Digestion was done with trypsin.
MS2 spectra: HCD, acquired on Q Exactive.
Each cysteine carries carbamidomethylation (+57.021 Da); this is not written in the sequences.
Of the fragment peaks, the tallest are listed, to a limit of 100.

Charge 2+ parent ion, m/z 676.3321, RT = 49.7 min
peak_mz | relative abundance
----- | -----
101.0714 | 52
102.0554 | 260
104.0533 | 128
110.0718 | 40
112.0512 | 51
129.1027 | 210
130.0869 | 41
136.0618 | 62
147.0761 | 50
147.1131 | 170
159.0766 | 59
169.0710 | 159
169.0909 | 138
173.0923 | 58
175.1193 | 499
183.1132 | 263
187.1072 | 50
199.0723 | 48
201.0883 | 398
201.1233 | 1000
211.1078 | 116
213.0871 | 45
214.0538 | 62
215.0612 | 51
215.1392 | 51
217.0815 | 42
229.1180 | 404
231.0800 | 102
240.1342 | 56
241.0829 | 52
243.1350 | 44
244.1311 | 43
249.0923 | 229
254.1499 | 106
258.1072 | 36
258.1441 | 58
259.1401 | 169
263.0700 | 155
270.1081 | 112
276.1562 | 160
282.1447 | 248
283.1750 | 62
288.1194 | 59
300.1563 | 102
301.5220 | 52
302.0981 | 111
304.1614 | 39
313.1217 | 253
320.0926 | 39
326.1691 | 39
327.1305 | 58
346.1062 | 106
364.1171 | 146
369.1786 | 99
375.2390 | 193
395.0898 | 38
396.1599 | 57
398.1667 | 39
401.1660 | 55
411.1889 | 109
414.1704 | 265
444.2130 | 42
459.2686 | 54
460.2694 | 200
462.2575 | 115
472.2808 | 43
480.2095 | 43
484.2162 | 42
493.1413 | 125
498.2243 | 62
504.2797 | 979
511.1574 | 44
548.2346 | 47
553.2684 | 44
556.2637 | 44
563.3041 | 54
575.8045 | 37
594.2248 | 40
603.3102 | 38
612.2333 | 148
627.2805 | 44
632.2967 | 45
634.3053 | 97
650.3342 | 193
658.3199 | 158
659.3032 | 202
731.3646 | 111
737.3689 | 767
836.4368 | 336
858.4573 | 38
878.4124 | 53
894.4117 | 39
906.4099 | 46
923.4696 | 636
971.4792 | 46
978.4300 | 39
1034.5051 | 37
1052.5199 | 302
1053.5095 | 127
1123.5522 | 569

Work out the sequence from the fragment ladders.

Given a precursor m/z of 676.3321 and a charge of 2+, the neutral mass equals 1350.650 Da.

For the y series, read from the C-terminus and start from water plus a proton (19.018):
y1 147.1131: +128.0953 = K
y2 276.1562: +129.0431 = E
y4 462.2575: +186.1013 = perhaps S + V (order unknown)
y5 563.3041: +101.0466 = T
y6 650.3342: +87.0301 = S
y7 737.3689: +87.0347 = S
y8 836.4368: +99.0679 = V
y9 923.4696: +87.0328 = S
y10 1052.5199: +129.0503 = E
y11 1123.5522: +71.0323 = A
From the last y ion to the whole peptide (MH+): 228.10 = perhaps D + L/I, or E + V, or M + P, or N + N (order unknown)

b series, N-terminal residue first, counted from a proton (1.007):
b2 229.1180: +228.1107 = perhaps D + L/I, or E + V, or M + P (order unknown)
b3 300.1563: +71.0383 = A

Together the steps give {228.1107}AESVSST{186.1013}EK, with each open stretch written as its mass.

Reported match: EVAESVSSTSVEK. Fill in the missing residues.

228.1107 Da is EV, whose residues add up to 228.111.
186.1013 Da is SV, whose residues add up to 186.100.
Its calculated mass is 1350.651 Da, and the precursor gives 1350.650.

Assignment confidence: 99%
Peak assignments:
102.06 a1
129.10 y1-18
130.09 y1-17
147.11 y1
173.09 int. AE-28
187.11 int. SV
199.07 int. ES-18
201.09 int. AE
201.12 a2
211.11 b2-18
217.08 int. ES
229.12 b2
258.14 y2-18
270.11 int. AES-18
276.16 y2
282.14 b3-18
288.12 int. AES
300.16 b3
411.19 b4-18
462.26 y4
498.22 b5-18
553.27 y11-18(2+)
563.30 y5
650.33 y6
737.37 y7
836.44 y8
923.47 y9
1034.51 y10-18
1052.52 y10
1123.55 y11